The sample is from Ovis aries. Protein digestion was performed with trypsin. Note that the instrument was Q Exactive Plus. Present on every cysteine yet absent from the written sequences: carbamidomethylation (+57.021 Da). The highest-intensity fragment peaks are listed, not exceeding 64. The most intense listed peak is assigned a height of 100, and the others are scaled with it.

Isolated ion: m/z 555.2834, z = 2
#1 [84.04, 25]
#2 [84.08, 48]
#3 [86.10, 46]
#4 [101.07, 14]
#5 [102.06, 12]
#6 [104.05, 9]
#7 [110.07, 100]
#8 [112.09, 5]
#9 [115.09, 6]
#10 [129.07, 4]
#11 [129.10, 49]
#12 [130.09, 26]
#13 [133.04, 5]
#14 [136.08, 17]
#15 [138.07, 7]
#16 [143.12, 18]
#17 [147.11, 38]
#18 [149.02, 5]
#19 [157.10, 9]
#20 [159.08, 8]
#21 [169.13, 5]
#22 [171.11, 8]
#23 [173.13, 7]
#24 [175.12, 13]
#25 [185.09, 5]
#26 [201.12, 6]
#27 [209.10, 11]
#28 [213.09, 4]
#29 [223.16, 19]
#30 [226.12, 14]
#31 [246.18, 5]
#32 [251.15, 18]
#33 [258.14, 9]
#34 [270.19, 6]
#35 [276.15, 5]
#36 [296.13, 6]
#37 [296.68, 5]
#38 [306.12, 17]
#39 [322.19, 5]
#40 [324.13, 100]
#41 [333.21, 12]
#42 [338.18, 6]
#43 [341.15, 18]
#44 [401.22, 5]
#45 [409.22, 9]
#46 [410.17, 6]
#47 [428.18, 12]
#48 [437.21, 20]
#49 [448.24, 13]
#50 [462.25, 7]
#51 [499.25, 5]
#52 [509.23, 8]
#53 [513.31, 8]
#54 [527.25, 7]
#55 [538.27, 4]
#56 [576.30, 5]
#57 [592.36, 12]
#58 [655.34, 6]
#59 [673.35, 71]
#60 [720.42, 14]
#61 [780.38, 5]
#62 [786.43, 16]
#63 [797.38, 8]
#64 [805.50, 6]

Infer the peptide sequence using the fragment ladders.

The precursor at m/z 555.2834 with charge 2+ has a neutral mass of 1108.552 Da.

Start at 19.018 (water plus a proton) and follow the y series from the C-terminus:
y1 147.11: +128.09 = K
y2 246.18: +99.07 = V
y3 333.21: +87.03 = S
y4 448.24: +115.03 = D
y5 576.30: +128.06 = Q
y6 673.35: +97.05 = P
y7 786.43: +113.08 = L/I
Spacing between the final y ion and MH+: 323.13 = a mass that would fit H + W

Start at 1.007 (a proton) and follow the b series from the N-terminus:
b? 324.13: +323.12 = a mass that would fit H + W
b? 437.21: +113.08 = L/I

The steps fix [323.12 Da]LPQDSVK, where a mass stands for residues that they leave open. I and L are not distinguished.

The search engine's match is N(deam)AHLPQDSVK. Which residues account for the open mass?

The gap of 323.12 is N(deam)AH, calculated 323.123.
Peptide mass: 1108.551 Da (calculated).

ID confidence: 0.98
Matched peaks:
Imm-Q-17 84.04
Imm-K-17 84.08
Imm-L/I 86.10
Imm-Q 101.07
Imm-H 110.07
y1-18 129.10
y1-17 130.09
y1 147.11
a2 159.08
int. AH 209.10
int. HL-28 223.16
int. PQ 226.12
y2 246.18
int. HL 251.15
a3 296.13
b3-18 306.12
int. AHL 322.19
b3 324.13
y3 333.21
int. PQD 341.15
a4 409.22
int. PQDS 428.18
b4 437.21
y4 448.24
y8(2+) 462.25
int. PQDSV 527.25
y5 576.30
y6-18 655.34
y6 673.35
y7 786.43